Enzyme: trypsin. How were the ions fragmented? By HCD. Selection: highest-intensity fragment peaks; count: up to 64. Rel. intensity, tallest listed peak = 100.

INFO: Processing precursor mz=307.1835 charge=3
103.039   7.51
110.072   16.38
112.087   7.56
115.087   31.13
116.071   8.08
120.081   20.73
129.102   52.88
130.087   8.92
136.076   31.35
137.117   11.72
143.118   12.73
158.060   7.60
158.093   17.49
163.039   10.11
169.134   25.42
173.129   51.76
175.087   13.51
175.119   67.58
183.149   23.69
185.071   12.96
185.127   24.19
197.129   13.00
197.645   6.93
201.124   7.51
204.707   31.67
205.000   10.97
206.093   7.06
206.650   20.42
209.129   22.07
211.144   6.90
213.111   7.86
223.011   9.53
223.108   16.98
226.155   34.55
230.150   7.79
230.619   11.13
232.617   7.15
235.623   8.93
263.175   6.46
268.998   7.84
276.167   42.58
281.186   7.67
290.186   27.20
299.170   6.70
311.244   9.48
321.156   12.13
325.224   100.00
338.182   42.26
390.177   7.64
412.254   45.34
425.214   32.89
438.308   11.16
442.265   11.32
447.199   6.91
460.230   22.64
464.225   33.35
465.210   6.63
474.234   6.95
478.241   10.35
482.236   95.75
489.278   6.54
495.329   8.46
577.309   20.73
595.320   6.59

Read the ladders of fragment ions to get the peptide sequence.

With a charge of 3+, the precursor at m/z 307.1835 amounts to 918.529 Da as a neutral molecule.

y ions: C-terminus first, starting mass water plus a proton (19.018):
y1 175.119: +156.101 = R
y2 338.182: +163.063 = Y
y3 425.214: +87.032 = S
y4 482.236: +57.022 = G
y5 595.320: +113.084 = L/I
MH+ exceeds the last y ion by 324.22, corresponding to a gap, left open

The b ions, taken from the N-terminus, build up from a proton (1.007):
b2 226.155: +225.148 = a mass that would fit K + P
b3 325.224: +99.069 = V
b4 438.308: +113.084 = L/I
b5 495.329: +57.021 = G
From the final b ion to the full peptide (MH+, water subtracted): 406.20 = a gap, left open

Reading, N- to C-terminus: {225.148}VLGSYR (unresolved stretches are given as masses). I and L are not distinguished.

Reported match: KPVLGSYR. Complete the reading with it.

The gap of 225.148 is KP, calculated 225.148.
Its calculated mass is 918.529 Da, and the precursor gives 918.529.

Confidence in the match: confident, 99%
Fragment ions:
m/z 112.087: imm R-NH3
m/z 136.076: imm Y
m/z 158.093: y1-NH3
m/z 169.134: internal PV-CO
m/z 175.119: y1
m/z 197.129: internal PV
m/z 209.129: b2-NH3
m/z 211.144: b4-NH3++
m/z 213.111: y3++
m/z 226.155: b2
m/z 232.617: y4-H2O++
m/z 321.156: y2-NH3
m/z 325.224: b3
m/z 338.182: y2
m/z 425.214: y3
m/z 438.308: b4
m/z 464.225: y4-H2O
m/z 465.210: y4-NH3
m/z 482.236: y4
m/z 495.329: b5
m/z 577.309: y5-H2O
m/z 595.320: y5